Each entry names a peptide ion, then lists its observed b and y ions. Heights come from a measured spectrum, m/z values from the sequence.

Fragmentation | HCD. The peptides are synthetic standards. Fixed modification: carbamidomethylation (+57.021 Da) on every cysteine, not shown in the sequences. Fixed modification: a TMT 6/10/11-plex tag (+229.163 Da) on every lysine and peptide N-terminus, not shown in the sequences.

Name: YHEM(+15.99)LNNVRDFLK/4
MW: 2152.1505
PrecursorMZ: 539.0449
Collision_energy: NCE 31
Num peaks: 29
245.18 2 y2++
265.65 31 b2++
330.17 67 b3++
376.28 45 y1
393.23 14 b1
403.69 63 b4++
454.28 8 y5++
460.23 8 b5++
468.24 4 b9+++
489.36 18 y2
503.82 12 y6++
506.58 8 b10+++
530.29 73 b2
541.96 4 y11+++
555.61 4 b11+++
560.84 27 y7++
574.27 8 b7++
587.65 4 y12+++
617.86 100 y8++
636.43 10 y3
659.34 12 b3
674.40 88 y9++
747.92 33 y10++
751.46 6 y4
759.37 4 b10++
806.37 2 b4
812.44 12 y11++
832.91 4 b11++
889.45 2 b12++

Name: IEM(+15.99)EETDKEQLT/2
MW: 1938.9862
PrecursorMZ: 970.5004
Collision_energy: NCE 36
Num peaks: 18
120.07 2 y1
233.15 2 y2
343.25 100 b1
472.30 73 b2
619.33 4 b3
725.88 3 b8++
748.37 3 b4
790.40 8 b9++
847.51 41 y5
854.43 12 b10++
877.42 3 b5
910.97 4 b11++
962.54 10 y6
978.47 1 b6
1063.58 10 y7
1093.49 7 b7
1192.63 7 y8
1321.67 5 y9

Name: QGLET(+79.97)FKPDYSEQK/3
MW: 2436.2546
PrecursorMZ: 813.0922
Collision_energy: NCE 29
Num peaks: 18
358.23 23 b1
376.28 28 y1
415.25 6 b2
504.33 15 y2
528.33 13 b3
548.28 5 y7++
633.38 7 y3
657.38 23 b4
671.86 91 b7++
720.41 15 y4
726.91 28 y8++
777.90 49 b9++
800.44 100 y9++
859.43 4 b10++
883.47 58 y5
967.47 5 b12++
1040.52 8 y13++
1095.55 65 y7

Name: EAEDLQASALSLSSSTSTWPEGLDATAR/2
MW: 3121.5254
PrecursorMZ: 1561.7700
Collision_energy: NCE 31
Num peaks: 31
175.12 10 y1
347.20 3 y3
359.21 11 b1
418.24 47 y4
430.25 9 b2
533.27 9 y5
559.29 19 b3
674.32 74 b4
703.37 29 y7
787.40 31 b5
832.42 3 y8
915.46 60 b6
929.47 100 y9
986.50 44 b7
1073.53 29 b8
1115.55 26 y10
1144.57 27 b9
1216.60 11 y11
1257.65 48 b10
1303.63 20 y12
1344.68 22 b11
1404.68 11 y13
1457.77 10 b12
1491.71 12 y14
1578.74 14 y15
1631.83 3 b14
1665.77 32 y16
1778.86 10 y17
1819.91 4 b16
1865.89 17 y18
1978.97 9 y19

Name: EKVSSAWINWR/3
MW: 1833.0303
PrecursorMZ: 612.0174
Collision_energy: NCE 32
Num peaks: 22
175.12 54 y1
358.74 29 b2++
359.21 15 b1
361.20 12 y2
408.27 41 b3++
451.79 34 b4++
475.24 13 y3
495.31 27 b5++
530.82 69 b6++
588.33 20 y4
623.86 100 b7++
680.41 59 b8++
737.43 94 b9++
738.42 65 y10++
774.40 19 y5
830.47 28 b10++
845.44 15 y6
932.47 21 y7
1019.51 31 y8
1060.64 8 b6
1118.57 17 y9
1246.72 4 b7